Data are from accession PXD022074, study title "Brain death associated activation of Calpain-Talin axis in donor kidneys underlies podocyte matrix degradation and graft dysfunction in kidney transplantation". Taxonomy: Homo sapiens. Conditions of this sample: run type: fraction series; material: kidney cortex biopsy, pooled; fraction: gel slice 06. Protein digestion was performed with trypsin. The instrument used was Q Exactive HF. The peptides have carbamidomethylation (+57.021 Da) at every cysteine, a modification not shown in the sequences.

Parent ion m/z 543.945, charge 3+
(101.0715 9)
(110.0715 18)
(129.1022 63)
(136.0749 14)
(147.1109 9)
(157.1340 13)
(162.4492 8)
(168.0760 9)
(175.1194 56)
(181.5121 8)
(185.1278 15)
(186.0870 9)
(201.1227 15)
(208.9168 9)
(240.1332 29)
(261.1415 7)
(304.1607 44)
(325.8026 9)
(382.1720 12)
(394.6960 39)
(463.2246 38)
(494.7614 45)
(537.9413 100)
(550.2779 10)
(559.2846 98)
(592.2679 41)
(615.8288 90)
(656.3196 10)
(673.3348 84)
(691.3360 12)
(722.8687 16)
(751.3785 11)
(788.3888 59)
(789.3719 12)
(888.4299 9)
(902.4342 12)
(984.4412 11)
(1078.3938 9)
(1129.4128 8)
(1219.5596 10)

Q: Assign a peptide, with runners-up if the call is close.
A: QGVDIEAARKEEER [almost certain, 99%]

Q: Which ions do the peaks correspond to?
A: 101.07 a1 | 168.08 b2-H2O | 175.12 y1 | 186.09 b2 | 304.16 y2 | 382.17 b4-H2O | 494.76 y8 2+ | 537.94 parent-H2O 3+ | 550.28 y9-H2O 2+ | 559.28 y9 2+ | 615.83 y10 2+ | 673.33 y11 2+ | 722.87 y12 2+ | 751.38 y13 2+

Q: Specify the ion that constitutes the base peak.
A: The ion at m/z 537.9413 is parent-H2O 3+, corresponding to the whole peptide after loss of water.